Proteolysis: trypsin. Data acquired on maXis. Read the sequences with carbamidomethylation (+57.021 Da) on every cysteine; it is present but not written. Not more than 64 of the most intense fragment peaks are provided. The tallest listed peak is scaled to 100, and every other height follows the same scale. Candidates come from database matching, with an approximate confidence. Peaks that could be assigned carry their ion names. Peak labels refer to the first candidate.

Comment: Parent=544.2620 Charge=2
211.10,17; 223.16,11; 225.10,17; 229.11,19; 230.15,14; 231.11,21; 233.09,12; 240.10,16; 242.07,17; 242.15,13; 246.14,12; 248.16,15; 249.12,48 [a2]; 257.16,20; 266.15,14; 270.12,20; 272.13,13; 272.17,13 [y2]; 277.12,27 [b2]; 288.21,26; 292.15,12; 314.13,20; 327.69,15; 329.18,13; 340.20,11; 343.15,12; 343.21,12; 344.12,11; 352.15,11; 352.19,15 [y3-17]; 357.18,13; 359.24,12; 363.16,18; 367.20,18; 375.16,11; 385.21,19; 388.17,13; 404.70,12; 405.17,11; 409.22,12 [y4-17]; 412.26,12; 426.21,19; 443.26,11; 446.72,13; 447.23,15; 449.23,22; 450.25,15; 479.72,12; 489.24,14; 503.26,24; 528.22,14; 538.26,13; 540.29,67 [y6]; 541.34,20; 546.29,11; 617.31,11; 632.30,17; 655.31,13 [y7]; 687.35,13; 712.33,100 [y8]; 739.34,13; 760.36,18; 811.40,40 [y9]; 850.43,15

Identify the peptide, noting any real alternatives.
* EFVGDGGGPPR (0.99)

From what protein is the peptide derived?
Phytyl ester synthase 2, chloroplastic (PES2, Q9LW26), residues 96 to 106; number of other genes with the same peptide: 4.

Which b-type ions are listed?
b2.